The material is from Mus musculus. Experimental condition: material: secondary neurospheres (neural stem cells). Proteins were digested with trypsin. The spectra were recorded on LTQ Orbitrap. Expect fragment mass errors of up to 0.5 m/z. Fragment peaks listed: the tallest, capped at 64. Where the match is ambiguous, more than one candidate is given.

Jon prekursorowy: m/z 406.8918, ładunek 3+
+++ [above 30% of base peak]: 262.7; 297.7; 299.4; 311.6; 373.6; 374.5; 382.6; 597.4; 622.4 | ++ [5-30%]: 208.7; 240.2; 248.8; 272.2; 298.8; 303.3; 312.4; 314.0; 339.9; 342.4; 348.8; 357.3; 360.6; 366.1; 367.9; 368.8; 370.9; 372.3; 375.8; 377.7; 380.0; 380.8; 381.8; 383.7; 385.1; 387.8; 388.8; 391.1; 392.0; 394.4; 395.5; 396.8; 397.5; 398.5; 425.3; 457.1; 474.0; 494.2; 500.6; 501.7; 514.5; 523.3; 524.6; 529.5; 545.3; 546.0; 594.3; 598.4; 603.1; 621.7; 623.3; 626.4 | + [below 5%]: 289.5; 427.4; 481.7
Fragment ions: 272.2 [y2 +PR]; 597.4 [y5 +PVE]; 299.4 [y5(2+)]; 348.8 [y6(2+) +V]; 398.5 [y7(2+) +V]; 546.0 [y9(2+) +KS[Phospho]]; 523.3 [b4]; 622.4 [b5 +V]; 311.6 [b5(2+) or b6-H3PO4(2+)]; 425.3 [b4-H3PO4 or b8-H3PO4(2+)]; 598.4 [y5 M+1]; 623.3 [b5 M+1]
Leading candidate: KKS[Phospho]VVPVEPR - 0.95
Modified residues: phosphorylation on S3; Molecular formula: C51H92N15O17P; Calculated monoisotopic mass: 1217.6533 Da; Bonds covered: 5 of 9; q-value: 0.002; Protein match: Zinc finger MYM-type protein 4 (Zmym4, A2A791); Residues: 1180-1189; Organism: Mus musculus; Observed mass: 1217.654 Da; Residues whose order the peaks leave open: K2-S3, P6-E8, P9-R10